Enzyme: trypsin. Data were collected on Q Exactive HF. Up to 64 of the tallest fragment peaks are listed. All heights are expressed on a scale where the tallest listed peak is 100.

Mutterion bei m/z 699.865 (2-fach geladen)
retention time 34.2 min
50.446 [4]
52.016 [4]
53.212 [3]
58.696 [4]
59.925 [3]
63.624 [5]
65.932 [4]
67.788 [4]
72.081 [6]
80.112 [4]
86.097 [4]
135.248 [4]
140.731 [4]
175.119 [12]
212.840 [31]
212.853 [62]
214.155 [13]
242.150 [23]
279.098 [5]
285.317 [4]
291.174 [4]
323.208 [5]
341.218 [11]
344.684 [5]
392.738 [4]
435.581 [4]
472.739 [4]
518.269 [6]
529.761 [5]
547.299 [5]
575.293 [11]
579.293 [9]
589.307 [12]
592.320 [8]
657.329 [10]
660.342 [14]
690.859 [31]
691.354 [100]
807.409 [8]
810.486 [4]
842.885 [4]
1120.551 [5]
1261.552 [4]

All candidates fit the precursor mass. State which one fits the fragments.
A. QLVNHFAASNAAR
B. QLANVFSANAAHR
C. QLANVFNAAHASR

Pick A, QLVNHFAASNAAR. b and y ion matches: 11 for A, 3 for B and 3 for C.

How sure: near certain
Matched peaks: 72.08 is imm(V), 86.10 is imm(L/I), 175.12 is y1, 214.16 is a2, 242.15 is b2, 323.21 is b3-18, 341.22 is b3, 472.74 is y9^2, 518.27 is y5, 529.76 is y10^2, 575.29 is b5-17, 579.29 is y11^2, 589.31 is y6, 592.32 is b5, 660.34 is y7, 690.86 is prec-18^2, 691.35 is prec-17^2, 807.41 is y8